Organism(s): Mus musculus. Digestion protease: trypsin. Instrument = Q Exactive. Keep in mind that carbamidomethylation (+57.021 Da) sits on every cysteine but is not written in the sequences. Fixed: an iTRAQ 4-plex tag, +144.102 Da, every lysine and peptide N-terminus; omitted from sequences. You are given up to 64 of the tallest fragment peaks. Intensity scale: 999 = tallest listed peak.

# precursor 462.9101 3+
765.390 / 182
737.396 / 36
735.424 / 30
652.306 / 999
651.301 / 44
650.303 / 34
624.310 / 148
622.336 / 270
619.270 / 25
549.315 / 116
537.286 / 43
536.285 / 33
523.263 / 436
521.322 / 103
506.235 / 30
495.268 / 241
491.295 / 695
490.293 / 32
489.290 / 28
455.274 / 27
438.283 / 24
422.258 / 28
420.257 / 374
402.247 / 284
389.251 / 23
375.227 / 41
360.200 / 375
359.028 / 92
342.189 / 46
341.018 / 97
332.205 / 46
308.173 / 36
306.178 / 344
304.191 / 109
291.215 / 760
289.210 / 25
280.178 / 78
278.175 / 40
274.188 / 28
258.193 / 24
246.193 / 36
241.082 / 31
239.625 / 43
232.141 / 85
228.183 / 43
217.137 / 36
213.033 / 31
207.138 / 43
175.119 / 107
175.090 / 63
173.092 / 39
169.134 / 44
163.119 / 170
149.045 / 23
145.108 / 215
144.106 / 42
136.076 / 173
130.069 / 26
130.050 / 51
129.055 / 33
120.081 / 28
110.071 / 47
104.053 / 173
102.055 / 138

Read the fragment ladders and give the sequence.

Precursor neutral mass is 1385.708 Da (m/z 462.9101, charge state 3+).

y series, C-terminal residue first, counted from water plus a proton (19.018):
y1 291.215: +272.197 = K(+144.10)
y2 420.257: +129.042 = E
y3 491.295: +71.038 = A
y4 622.336: +131.041 = M
y5 735.424: +113.088 = L/I
Last y ion to whole peptide (MH+): 651.29 = a gap (residues unknown)

We read the b series from the N-terminus, starting from a proton (1.007):
b1 232.141: +231.134 = S with the terminal +144.10
b2 360.200: +128.059 = Q
b3 523.263: +163.063 = Y
b4 652.306: +129.043 = E
b5 765.390: +113.084 = L/I

The peptide in the match is SQYEIMAEK, at 1385.710 Da by calculation. The mass differences alone cannot distinguish L from I.

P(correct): 0.99
Ion assignments: 291.215: y1, 420.257: y2, 491.295: y3, 622.336: y4, 735.424: y5, 232.141: b1, 360.200: b2, 523.263: b3, 652.306: b4, 765.390: b5, 274.188: y1-NH3, 402.247: y2-H2O, 342.189: b2-H2O, 506.235: b3-NH3, 332.205: a2, 495.268: a3, 624.310: a4, 737.396: a5, 102.055: Imm-E, 104.053: Imm-M, 136.076: Imm-Y, 145.108: intact tag